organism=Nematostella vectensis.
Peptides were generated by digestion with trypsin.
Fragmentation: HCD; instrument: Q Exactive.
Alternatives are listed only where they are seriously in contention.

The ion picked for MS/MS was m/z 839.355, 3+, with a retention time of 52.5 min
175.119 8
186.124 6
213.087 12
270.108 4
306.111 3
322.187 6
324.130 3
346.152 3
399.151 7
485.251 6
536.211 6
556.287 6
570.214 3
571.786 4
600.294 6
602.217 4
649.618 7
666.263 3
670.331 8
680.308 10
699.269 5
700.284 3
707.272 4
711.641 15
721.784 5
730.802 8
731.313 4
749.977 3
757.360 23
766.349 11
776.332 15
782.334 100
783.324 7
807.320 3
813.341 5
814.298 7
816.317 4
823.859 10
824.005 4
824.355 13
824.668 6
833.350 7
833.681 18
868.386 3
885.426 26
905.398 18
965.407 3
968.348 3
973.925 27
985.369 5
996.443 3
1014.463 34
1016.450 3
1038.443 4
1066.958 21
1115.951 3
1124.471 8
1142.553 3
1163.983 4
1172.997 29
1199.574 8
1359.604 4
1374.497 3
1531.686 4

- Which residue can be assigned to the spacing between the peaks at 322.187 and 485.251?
  Measured gap 163.064 versus residue mass 163.063: a match to tyrosine (Y).

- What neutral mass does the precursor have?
  2515.043 Da, found by subtracting 1.00728 from the m/z and multiplying the difference by 3.

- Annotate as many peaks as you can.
  - 175.119: y1 +R
- 322.187: y2 +F
- 485.251: y3 +Y
- 556.287: y4 +A
- 670.331: y5 +N
- 757.360: y6 +S
- 885.426: y7 +Q
- 1014.463: y8 +E
- 1142.553: y9 +K
- 571.786: y9(2+)
- 1199.574: y10 +G
- 600.294: y10(2+)
- 1359.604: y11 +C(cam)
- 680.308: y11(2+)
- 1531.686: y13 +AT
- 766.349: y13(2+)
- 823.859: y14(2+) +D
- 905.398: y15(2+) +Y
- 973.925: y16(2+) +H
- 1038.443: y17(2+) +E
- 1066.958: y18(2+) +G
- 1124.471: y19(2+) +D
- 1172.997: y20(2+) +P
- 782.334: y20(3+)
- 570.214: b6
- 707.272: b7 +H
- 985.369: b9 +YD
- 1374.497: b13
- 816.317: b15(2+) +KE
- 868.386: y7-NH3
- 996.443: y8-H2O
- 965.407: y16-NH3(2+)
- 1115.951: y19-NH3(2+)
- 1163.983: y20-H2O(2+)
- 968.348: b9-NH3
- 807.320: b15-H2O(2+)
- 833.350: precursor-H2O(3+)
- 833.681: precursor-NH3(3+)
- 186.124: int GK
- 213.087: int PD
- 270.108: int PDG
- 324.130: int GEH
- 346.152: int C(cam)GK
- 399.151: int PDGE
- 536.211: int PDGEH
- 699.269: int PDGEHY
- 824.355: y14(2+) M+1

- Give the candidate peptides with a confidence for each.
  - GNPDGEHYDATC(cam)GKEQSNAYFR - confident, 99%